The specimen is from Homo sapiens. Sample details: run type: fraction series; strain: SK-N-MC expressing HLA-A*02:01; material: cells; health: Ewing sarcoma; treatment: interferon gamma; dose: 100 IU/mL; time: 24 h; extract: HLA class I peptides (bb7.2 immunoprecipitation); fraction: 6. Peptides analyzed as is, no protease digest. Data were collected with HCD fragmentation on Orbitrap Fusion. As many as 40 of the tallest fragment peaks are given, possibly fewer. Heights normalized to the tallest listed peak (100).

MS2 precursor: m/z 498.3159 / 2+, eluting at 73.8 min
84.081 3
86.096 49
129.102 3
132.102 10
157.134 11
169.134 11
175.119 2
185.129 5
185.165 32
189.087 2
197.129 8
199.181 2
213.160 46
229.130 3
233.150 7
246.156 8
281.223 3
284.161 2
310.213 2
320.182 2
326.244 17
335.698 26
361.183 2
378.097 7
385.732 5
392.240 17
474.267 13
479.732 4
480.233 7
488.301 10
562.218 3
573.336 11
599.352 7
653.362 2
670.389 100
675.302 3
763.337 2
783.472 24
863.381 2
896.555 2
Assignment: VLLPVLDRA (confident)
Modified residues: none; Theoretical neutral mass: 994.6175 Da; Precursor mass error: -0.3 ppm; Protein match: Complement factor D (CFD, P00746); Position in protein: 169-177; Species: Homo sapiens; Neutral mass: 994.617 Da; Residues whose order the peaks leave open: R8-A9
Peak identities: y(2) +RA at 246.156 | y(3) +D at 361.183 | y(4) +L at 474.267 | y(5) +V at 573.336 | y(6) +P at 670.389 | y(6)(2+) at 335.698 | y(7) +L at 783.472 | y(7)(2+) at 392.240 | y(8) +L at 896.555 | b(2) +VL at 213.160 | b(3) +L at 326.244 | y(2)-NH3 at 229.130 | y(6)-NH3 at 653.362 | a(2) at 185.165 | internal-PV-CO at 169.134 | internal-PV at 197.129 | internal-LPV at 310.213 | imm(L/I) at 86.096
Probably co-isolated: ALDDM(ox)ISTL (2+), giving y(1) at 132.102 | b(2) at 185.129 | y(2) at 233.150 | y(3) at 320.182 | b(5) at 562.218 | b(6) at 675.302 | b(8) at 863.381